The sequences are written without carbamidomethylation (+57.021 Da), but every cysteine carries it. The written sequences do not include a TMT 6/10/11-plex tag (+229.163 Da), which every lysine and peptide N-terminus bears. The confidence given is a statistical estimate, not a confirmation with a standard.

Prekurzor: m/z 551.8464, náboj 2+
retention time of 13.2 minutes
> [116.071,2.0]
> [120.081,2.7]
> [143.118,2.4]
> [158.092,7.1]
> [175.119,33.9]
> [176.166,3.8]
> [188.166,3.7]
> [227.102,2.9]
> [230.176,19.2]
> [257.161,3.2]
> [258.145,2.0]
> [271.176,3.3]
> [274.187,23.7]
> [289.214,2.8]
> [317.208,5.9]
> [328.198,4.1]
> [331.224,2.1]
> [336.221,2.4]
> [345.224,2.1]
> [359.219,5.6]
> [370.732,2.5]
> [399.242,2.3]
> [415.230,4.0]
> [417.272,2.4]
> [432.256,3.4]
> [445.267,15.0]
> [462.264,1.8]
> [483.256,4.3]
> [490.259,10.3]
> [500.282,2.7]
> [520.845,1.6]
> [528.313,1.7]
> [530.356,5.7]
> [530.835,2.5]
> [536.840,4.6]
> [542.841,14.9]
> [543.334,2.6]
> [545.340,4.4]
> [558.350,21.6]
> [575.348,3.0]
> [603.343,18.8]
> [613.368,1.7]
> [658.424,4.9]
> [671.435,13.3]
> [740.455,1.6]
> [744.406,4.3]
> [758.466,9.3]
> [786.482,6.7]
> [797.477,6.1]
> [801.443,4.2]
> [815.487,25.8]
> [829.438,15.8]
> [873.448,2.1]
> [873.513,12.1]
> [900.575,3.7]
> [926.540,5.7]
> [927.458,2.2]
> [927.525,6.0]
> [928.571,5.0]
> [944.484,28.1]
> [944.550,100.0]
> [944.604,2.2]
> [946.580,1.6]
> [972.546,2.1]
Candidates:
  SQILSGIR, 99%
Share of listed intensity explained: 40%
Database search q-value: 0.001
Neutral mass: 1101.678 Da
Stretches of unproven order: none
Assignments: 158.092: y1-NH3; 175.119: y1; 258.145: int(LSG); 271.176: y2-NH3; 289.214: a1; 317.208: b1; 328.198: y3-NH3; 345.224: y3; 415.230: y4-NH3; 417.272: a2; 432.256: y4; 445.267: b2; 528.313: y5-NH3; 530.356: a3; 542.841: precursor-H2O 2+; 543.334: precursor-NH3 2+; 545.340: y5; 558.350: b3; 658.424: y6; 671.435: b4; 740.455: b5-H2O; 758.466: b5; 786.482: y7; 797.477: b6-H2O; 815.487: b6; 900.575: a7; 928.571: b7

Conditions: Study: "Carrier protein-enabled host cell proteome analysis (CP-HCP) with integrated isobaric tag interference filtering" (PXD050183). Sample origin: Escherichia coli. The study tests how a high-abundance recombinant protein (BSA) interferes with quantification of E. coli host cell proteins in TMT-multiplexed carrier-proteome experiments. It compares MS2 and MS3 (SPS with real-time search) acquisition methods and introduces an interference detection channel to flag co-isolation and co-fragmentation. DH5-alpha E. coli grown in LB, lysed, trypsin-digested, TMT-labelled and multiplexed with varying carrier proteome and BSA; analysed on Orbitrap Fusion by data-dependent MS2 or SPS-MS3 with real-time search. Conditions of this sample: strain: DH5-alpha; material: cell lysate digest; medium: LB broth. The enzyme used for digestion was trypsin. These are HCD spectra acquired on Orbitrap Fusion.